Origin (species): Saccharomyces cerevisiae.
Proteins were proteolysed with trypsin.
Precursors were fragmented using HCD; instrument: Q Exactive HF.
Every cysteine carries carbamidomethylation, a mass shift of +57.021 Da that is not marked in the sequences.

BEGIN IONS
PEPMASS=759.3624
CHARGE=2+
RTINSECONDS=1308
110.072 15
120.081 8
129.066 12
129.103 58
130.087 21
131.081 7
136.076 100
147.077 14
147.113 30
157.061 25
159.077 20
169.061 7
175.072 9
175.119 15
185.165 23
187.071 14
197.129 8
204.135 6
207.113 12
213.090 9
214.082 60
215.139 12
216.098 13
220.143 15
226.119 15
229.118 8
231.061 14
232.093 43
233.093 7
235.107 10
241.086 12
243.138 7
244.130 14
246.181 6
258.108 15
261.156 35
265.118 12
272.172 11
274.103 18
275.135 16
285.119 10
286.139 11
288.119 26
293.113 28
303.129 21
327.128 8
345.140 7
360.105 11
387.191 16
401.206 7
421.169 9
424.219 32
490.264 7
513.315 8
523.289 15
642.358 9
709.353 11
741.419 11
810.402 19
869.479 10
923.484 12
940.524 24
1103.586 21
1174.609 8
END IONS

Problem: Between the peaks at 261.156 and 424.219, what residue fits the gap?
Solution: The spacing of 163.063 matches tyrosine (Y), whose residue mass is 163.063.

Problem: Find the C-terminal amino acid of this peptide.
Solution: K, lysine.

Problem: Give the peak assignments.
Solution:
147.11  y_1
261.16  y_2
424.22  y_3
523.29  y_4
709.35  y_6
810.40  y_7
923.48  y_8
175.07  b_2
232.09  b_3
303.13  b_4
129.10  y_1-18
130.09  y_1-17
244.13  y_2-17
157.06  b_2-18
214.08  b_3-18
285.12  b_4-18
147.08  a_2
275.14  a_4
129.07  GA internal
131.08  TG-28 internal
159.08  TG internal
169.06  GE-18 internal
187.07  GE internal
197.13  IT-18 internal
207.11  AY-28 internal
215.14  IT internal
216.10  SGA internal
229.12  EV internal
235.11  AY internal
265.12  YE-28 internal
286.14  GEV internal
288.12  TGE internal
293.11  YE internal
387.19  TGEV internal
401.21  EITG internal
421.17  GAYE internal
136.08  imm. Y

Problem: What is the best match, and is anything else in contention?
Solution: SSGAYEITGEVYNK
P(correct): 99%

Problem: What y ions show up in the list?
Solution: y1, y2, y3, y4, y6, y7 and y8.

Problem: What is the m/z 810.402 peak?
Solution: At m/z 810.402 the ion is y_7, which denotes the last 7 residues (TGEVYNK), charge 1+.

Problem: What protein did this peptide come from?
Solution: Oxysterol-binding protein homolog 2 (OSH2, Q12451), residues 1101 to 1114.

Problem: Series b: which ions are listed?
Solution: b2, b3 and b4.